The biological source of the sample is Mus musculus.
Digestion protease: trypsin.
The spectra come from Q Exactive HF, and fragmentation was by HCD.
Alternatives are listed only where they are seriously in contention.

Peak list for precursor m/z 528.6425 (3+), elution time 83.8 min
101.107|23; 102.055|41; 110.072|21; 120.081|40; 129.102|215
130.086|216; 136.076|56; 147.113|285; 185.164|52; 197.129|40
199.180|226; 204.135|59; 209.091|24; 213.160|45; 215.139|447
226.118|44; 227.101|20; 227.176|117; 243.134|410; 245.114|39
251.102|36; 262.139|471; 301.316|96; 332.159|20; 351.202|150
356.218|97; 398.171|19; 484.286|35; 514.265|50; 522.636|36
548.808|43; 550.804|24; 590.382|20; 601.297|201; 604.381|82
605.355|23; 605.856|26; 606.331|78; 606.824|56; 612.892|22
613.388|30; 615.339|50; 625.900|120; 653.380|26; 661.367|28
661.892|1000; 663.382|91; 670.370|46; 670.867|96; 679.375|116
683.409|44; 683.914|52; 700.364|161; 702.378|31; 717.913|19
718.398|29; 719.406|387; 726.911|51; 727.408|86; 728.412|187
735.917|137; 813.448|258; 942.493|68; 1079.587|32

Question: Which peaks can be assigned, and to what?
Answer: y1 147.113, y2 262.139, y11^2+ 679.375, y12^2+ 735.917, b2 227.176, b3 356.218, b10^2+ 604.381, b11^2+ 661.892, b12^2+ 719.406, y1-H2O 129.102, y1-NH3 130.086, y2-NH3 245.114, y11-H2O^2+ 670.370, y11-NH3^2+ 670.867, y12-H2O^2+ 726.911, y12-NH3^2+ 727.408, b11-NH3^2+ 653.380, a2 199.180, precursor-H2O^3+ 522.636, imm(K) 101.107, imm(E) 102.055

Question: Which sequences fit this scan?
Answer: LLELIRRLAEDDK
Confidence in the match: 99%
Further peaks fit a co-eluting peptide: LELVSYFGK (2+), giving y2 204.135, b2 243.134, y3 351.202, y4 514.265, y5 601.297, y6 700.364, y7 813.448, y8 942.493